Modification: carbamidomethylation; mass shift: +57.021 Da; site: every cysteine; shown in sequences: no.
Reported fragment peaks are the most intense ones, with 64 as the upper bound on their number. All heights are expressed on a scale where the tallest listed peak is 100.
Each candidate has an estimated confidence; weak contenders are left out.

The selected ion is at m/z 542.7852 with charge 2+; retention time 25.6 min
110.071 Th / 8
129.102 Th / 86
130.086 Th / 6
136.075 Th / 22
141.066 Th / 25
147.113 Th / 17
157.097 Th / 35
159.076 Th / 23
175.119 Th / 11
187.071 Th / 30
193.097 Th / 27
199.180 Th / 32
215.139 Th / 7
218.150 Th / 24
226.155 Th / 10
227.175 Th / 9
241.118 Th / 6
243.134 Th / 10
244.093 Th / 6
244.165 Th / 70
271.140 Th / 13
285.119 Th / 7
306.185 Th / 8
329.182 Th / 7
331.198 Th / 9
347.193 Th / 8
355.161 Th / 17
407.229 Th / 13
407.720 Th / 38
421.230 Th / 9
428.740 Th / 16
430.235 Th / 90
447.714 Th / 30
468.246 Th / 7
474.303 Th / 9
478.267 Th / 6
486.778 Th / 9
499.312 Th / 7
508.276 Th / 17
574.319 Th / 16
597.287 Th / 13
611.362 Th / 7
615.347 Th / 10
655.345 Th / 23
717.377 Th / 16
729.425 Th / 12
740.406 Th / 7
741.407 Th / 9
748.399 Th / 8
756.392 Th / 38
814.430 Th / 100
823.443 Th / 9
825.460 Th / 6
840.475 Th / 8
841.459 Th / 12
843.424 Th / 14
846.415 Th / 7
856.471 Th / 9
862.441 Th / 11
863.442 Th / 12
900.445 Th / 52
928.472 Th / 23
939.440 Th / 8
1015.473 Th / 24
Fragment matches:
- 147.113: y1
- 218.150: y2
- 347.193: y3
- 574.319: y5
- 717.377: y6
- 814.430: y7
- 407.720: y7++
- 928.472: y8
- 157.097: b2
- 271.140: b3
- 130.086: y1-NH3
- 329.182: y3-H2O
- 129.102: a2
- 355.161: internal NPE(me)
- 468.246: internal PE(me)NL
- 597.287: internal PE(me)NLE
Proposed peptide: GVNPE(me)NLEAK
How sure: 90%
Modified residues: methylation on E5 | Elemental formula: C46H77N13O17 | Calculated mass: 1083.5560 Da | Explained intensity: 34% | Backbone bonds with an ion: 7 of 9 | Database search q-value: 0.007 | Neutral mass: 1083.556 Da

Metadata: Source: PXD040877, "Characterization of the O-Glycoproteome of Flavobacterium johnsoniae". Organism(s): Flavobacterium johnsoniae UW101. Experimental condition: strain: UW101; extract: SDS-PAGE gel bands, trypsin digest. The protease used was trypsin. Instrument | Orbitrap Fusion Lumos.